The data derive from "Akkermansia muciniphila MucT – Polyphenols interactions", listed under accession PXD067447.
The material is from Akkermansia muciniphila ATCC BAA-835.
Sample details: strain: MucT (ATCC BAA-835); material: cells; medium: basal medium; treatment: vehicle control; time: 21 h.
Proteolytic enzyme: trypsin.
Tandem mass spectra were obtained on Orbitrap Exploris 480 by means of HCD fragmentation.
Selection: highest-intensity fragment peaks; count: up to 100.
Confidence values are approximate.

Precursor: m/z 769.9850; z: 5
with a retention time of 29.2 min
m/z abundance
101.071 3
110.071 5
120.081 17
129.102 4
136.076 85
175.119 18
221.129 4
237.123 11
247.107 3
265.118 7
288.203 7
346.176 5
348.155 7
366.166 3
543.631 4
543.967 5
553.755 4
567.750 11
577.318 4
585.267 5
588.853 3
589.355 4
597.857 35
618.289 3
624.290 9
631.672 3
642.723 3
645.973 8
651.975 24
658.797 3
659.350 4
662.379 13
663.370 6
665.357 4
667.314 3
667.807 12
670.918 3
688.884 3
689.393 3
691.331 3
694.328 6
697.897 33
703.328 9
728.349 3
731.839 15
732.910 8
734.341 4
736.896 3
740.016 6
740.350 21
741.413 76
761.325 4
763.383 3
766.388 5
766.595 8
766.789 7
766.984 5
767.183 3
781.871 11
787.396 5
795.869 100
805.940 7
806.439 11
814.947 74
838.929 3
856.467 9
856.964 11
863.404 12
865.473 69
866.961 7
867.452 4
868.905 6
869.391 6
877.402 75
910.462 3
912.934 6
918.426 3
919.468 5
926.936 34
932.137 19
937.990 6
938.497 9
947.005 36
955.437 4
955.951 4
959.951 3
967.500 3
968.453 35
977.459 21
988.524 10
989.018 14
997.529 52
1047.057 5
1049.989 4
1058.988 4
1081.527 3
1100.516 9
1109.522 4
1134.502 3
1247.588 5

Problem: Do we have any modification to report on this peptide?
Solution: Nope.

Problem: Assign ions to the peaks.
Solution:
y1: 175.119
y10²⁺: 597.857
y11²⁺: 662.379
y12²⁺: 697.897
y13²⁺: 741.413
y14²⁺: 814.947
y14³⁺: 543.631
y15²⁺: 865.473
y15³⁺: 577.318
y16²⁺: 947.005
y16³⁺: 631.672
y17²⁺: 997.529
y17³⁺: 665.357
y18²⁺: 1047.057
b5: 667.314
b9: 1134.502
b9²⁺: 567.750
b10: 1247.588
b10²⁺: 624.290
b11²⁺: 667.807
b12²⁺: 703.328
b13²⁺: 731.839
b14²⁺: 795.869
b15²⁺: 877.402
b15³⁺: 585.267
b16²⁺: 926.936
b16³⁺: 618.289
b17²⁺: 977.459
b17³⁺: 651.975
b18²⁺: 1058.988
b19²⁺: 1109.522
b19³⁺: 740.016
y10-H2O²⁺: 588.853
y12-H2O²⁺: 688.884
y12-NH3²⁺: 689.393
y14-H2O²⁺: 805.940
y14-NH3²⁺: 806.439
y15-H2O²⁺: 856.467
y15-NH3²⁺: 856.964
y16-H2O²⁺: 937.990
y16-NH3²⁺: 938.497
y17-NH3²⁺: 989.018
b11-H2O²⁺: 658.797
b12-H2O²⁺: 694.328
b16-NH3²⁺: 918.426
b17-H2O²⁺: 968.453
b18-H2O²⁺: 1049.989
b19-H2O²⁺: 1100.516
prec-H2O⁵⁺: 766.388
internal TY-CO: 237.123
internal TY-H2O: 247.107
internal TY: 265.118
internal EFA: 348.155
internal TYT: 366.166
imm. Q: 101.071
imm. H: 110.071
imm. F: 120.081
imm. Y: 136.076
y14³⁺ M+1: 543.967
y10-H2O²⁺ M+1: 589.355
prec-H2O⁵⁺ M+1: 766.595
prec-H2O⁵⁺ M+2: 766.789
prec-H2O⁵⁺ M+3: 766.984

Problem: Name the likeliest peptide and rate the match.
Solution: REFAYESNHLSAGQYVTYTFSAEPSAIRPIRER [very high, 99%]

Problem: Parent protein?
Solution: Small ribosomal subunit protein bS6 (rpsF, B2UL25), residues 46 to 78.